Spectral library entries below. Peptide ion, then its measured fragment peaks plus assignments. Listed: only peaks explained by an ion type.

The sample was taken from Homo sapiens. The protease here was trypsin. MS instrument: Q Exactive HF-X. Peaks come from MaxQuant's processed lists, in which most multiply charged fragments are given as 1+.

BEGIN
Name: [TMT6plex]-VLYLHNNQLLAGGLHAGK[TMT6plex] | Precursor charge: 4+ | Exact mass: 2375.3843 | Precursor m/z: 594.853
# m/z Abund assignment
110.071 999 imm. H
136.076 189 imm. Y
230.170 174 intact tag
433.297 354 y2+
442.323 186 b2+
504.335 477 y3+
605.386 358 b3+
641.394 349 y4+
718.471 305 b4+
928.519 191 b15-NH3++
1083.615 181 b7+
1211.674 358 b8+
1324.758 184 b9+
END
Certainty: 0.99